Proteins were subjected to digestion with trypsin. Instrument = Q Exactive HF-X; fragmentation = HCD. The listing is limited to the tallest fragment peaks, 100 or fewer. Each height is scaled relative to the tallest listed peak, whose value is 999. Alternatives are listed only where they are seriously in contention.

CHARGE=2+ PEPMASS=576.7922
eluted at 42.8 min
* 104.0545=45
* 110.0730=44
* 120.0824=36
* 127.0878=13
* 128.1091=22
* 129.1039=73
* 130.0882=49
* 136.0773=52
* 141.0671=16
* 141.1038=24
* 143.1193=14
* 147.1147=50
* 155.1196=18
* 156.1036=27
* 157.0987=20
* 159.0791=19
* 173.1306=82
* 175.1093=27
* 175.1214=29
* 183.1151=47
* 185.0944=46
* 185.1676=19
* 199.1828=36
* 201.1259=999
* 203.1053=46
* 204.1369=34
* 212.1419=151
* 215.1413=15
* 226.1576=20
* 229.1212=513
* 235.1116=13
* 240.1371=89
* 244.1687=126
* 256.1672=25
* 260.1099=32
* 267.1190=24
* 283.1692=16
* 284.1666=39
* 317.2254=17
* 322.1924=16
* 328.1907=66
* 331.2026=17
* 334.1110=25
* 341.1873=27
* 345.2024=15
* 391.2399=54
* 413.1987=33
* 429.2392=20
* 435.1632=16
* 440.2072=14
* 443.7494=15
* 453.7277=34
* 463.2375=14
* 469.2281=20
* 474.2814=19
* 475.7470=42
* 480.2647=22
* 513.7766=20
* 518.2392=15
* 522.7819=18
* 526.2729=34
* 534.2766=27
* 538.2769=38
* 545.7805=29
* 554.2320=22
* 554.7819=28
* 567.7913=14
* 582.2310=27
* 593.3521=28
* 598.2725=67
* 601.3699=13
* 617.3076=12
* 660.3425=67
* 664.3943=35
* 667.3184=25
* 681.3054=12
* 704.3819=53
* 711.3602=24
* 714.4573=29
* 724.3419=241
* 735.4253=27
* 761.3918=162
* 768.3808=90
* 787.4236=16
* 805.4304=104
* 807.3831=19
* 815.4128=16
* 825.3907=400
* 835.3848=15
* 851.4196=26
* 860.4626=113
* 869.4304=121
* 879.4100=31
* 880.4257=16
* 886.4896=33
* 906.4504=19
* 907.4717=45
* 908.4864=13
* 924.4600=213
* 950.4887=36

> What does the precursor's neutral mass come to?
1151.570 Da; that is (m/z − 1.00728) times 2.

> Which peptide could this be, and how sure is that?
1. DIVTGEM[+15.9949]FPK (0.99)

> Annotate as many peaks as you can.
M immonium at 104.0545; F immonium at 120.0824; y1-H2O at 129.1039; y1-NH3 at 130.0882; internal TG-H2O at 141.0671; y1 at 147.1147; internal TG at 159.0791; a2 at 201.1259; y2-H2O at 226.1576; b2 at 229.1212; y2 at 244.1687; b3 at 328.1907; internal GEM[+15.9949] at 334.1110; y3 at 391.2399; y7++ at 413.1987; b4 at 429.2392; internal TGEM[+15.9949] at 435.1632; y8-H2O++ at 453.7277; y4 at 538.2769; parent-H2O++ at 567.7913; y6-CH4SO at 660.3425; y5 at 667.3184; y6 at 724.3419; y7-CH4SO at 761.3918; y7-H2O at 807.3831; y7 at 825.3907; y8-CH4SO at 860.4626; y8-H2O at 906.4504; y8 at 924.4600
Likely co-fragmented peptide: MNGDAALAFSR (2+, m/z 576.78): y1 at 175.1214; y4 at 480.2647; y5 at 593.3521; y7 at 735.4253; y9 at 907.4717